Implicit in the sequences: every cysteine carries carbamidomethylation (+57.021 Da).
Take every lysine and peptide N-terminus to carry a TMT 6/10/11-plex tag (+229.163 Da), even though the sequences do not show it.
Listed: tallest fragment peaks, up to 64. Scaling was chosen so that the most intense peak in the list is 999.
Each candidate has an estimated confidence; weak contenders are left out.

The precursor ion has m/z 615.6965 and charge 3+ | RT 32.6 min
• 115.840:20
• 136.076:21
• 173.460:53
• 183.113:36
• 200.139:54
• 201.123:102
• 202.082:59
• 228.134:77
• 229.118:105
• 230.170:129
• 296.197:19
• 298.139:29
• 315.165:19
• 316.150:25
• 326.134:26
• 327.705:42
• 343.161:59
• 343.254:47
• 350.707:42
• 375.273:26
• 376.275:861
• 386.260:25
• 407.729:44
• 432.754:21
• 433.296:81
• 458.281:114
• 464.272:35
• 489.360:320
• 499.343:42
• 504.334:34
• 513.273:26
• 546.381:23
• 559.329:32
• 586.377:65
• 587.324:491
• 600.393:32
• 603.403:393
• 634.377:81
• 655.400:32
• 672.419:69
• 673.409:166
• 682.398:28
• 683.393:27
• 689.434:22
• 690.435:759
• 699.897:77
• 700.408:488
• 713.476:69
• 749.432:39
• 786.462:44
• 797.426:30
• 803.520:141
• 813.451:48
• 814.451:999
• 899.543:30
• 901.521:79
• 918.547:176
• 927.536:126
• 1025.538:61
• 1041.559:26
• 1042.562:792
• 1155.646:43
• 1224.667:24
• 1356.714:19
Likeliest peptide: LDELNIDISNIK (prob. 99%)
Modified residues: only the fixed ones
Monoisotopic mass: 1844.0661 Da
Error: +0.9 ppm
Explained intensity: 87%
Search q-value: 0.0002
Neutral mass: 1844.068 Da
Residues whose order the peaks leave open: none
Peak identities: 376.275 is y1 | 489.360 is y2 | 603.403 is y3 | 690.435 is y4 | 803.520 is y5 | 918.547 is y6 | 343.254 is b1 | 458.281 is b2 | 587.324 is b3 | 700.408 is b4 | 814.451 is b5 | 927.536 is b6 | 1042.562 is b7 | 1155.646 is b8 | 1356.714 is b10 | 586.377 is y3-NH3 | 672.419 is y4-H2O | 673.409 is y4-NH3 | 901.521 is y6-NH3 | 682.398 is b4-H2O | 797.426 is b5-NH3 | 1025.538 is b7-NH3 | 1224.667 is b9-H2O | 559.329 is a3 | 899.543 is a6 | 183.113 is int. IS-H2O | 200.139 is int. LN-CO | 201.123 is int. IS | 202.082 is int. SN | 228.134 is int. LN | 229.118 is int. ID | 298.139 is int. DIS-H2O | 315.165 is int. ISN | 316.150 is int. DIS | 343.161 is int. NID | 230.170 is whole tag

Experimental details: The sample was prepared from Homo sapiens. The sample: material: sperm from semen; clinical group: normal. Digestion protease: trypsin. Note that the data were acquired on Orbitrap Fusion with HCD fragmentation.